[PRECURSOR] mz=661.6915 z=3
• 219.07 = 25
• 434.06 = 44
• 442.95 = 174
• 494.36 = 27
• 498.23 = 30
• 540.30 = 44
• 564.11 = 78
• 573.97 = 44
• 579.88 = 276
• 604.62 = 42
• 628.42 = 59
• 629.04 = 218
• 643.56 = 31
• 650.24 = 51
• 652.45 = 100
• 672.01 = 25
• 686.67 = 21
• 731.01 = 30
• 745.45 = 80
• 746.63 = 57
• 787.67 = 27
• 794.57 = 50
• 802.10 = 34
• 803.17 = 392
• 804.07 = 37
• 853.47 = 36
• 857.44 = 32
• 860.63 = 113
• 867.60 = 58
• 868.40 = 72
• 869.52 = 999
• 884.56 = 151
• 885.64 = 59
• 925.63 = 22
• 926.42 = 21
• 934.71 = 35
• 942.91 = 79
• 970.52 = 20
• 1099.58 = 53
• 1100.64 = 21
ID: VFK(+4.03)DFSELEPDK(+4.03)FQNK(+4.03)
Estimated confidence: 0.99
Modified residues: a SILAC label on K3, a SILAC label on K12 and a SILAC label on K16; Calculated mass: 1982.0539 Da; Explained intensity: 40%; Backbone bonds with an ion: 9 of 15; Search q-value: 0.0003; Organism: Homo sapiens; Precursor neutral mass: 1982.053 Da; Order taken from the database: V1-F2, P10-K12, F13-K16
Ions assigned: 219.07 [a2] | 442.95 [y7++] | 494.36 [b4] | 540.30 [y4] | 564.11 [y9++] | 579.88 [y14+++] | 628.42 [y10++] | 672.01 [y11++] | 745.45 [y12++] | 803.17 [y13++] | 857.44 [b7] | 884.56 [y7] | 885.64 [y7 isotope] | 970.52 [b8] | 1099.58 [b9] | 1100.64 [b9 isotope]

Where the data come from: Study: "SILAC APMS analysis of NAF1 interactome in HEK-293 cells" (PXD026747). The sample material stems from Homo sapiens. Sample details: strain: Flp-In T-REx 293; material: cells; time: 3 h induction. Proteolytic enzyme: trypsin. Measurements were performed with LTQ Orbitrap Elite as the instrument. The fragment scans are low resolution (about ±0.5 m/z).